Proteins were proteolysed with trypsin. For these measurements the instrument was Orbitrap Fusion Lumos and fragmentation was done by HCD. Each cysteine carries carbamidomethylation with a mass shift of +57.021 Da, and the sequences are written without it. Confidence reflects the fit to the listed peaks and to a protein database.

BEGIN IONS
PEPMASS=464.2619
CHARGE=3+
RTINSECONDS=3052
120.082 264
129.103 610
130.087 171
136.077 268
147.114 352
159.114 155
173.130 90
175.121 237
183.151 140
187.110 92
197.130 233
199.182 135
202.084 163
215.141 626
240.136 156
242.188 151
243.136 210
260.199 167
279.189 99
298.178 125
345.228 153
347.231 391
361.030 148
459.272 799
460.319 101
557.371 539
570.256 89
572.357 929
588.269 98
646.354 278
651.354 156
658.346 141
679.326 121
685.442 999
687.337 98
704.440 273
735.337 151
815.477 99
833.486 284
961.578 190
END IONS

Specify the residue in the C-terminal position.
K, lysine.

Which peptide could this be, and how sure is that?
{"VSNEKEFPISLK": 0.99}

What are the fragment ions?
imm(F) (120.082), y1-H2O (129.103), y1-NH3 (130.087), y1 (147.114), a2 (159.114), b2 (187.110), y2-H2O (242.188), y2 (260.199), y5++ (279.189), internal-PIS (298.178), y3 (347.231), y4 (460.319), y5 (557.371), y11++ (646.354), b6 (687.337), y6 (704.440), y7-H2O (815.477), y7 (833.486), y8 (961.578)
Another precursor seems to contribute: EIIINAVR, charge 2, m/z 464.29; its peaks: y1 (175.121), b2 (243.136), y3 (345.228), y4 (459.272), y5 (572.357), y6 (685.442)